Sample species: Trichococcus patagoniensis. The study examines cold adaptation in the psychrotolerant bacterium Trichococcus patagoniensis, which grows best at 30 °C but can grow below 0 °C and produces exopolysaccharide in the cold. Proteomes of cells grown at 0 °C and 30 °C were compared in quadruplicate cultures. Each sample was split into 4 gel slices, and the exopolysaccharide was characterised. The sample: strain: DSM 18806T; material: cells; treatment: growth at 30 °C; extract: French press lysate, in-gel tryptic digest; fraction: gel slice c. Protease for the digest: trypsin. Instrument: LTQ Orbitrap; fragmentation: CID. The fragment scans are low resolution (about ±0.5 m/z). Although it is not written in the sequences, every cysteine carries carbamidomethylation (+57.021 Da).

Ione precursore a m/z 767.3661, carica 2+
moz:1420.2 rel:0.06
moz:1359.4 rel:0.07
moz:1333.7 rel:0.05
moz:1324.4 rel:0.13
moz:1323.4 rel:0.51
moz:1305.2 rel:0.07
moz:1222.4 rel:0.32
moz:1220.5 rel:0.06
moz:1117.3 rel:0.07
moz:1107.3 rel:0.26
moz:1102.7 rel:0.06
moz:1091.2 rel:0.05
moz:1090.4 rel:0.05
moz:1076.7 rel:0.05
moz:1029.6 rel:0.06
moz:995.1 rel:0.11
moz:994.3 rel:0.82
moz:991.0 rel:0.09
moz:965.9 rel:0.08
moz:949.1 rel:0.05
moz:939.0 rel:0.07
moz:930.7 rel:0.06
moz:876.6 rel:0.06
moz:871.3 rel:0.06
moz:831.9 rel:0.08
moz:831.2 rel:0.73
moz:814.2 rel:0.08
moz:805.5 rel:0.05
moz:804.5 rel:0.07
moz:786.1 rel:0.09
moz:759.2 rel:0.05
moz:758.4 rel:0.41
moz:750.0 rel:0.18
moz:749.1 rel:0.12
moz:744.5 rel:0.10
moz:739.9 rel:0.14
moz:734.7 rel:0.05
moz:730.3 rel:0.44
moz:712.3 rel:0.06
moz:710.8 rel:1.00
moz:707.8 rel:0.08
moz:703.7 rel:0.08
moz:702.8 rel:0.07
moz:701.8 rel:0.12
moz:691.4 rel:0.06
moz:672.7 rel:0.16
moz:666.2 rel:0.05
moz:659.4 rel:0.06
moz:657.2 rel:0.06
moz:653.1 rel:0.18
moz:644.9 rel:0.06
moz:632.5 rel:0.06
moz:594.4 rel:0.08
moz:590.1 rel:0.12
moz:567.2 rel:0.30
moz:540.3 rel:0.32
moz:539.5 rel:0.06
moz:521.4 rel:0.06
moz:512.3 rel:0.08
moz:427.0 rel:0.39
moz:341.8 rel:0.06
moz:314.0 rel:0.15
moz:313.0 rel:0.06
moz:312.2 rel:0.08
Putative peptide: IPTDLYTYYNDR
Match probability: 0.99
Elemental formula: C70H100N16O23
Monoisotopic mass: 1532.7147 Da
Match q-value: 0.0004
Protein match: Protein translocase subunit SecY (secY, A0A2T5IP83)
Location: 191-202
Organism: Trichococcus patagoniensis
Order not fixed by the main ion series: Y9-D11
Annotated peaks:
y4 567.2
y5 730.3
y6 831.2
y7 994.3
y8 1107.3
y9 1222.4
y10 1323.4
y11(2+) 710.8
b3 312.2
b4 427.0
b5 540.3
b11 1359.4
y5-18 712.3
y6-17 814.2
y8-17 1090.4
y11-18(2+) 701.8
a5 512.3
prec-18(2+) 758.4
y7 M+1 995.1
y10 M+1 1324.4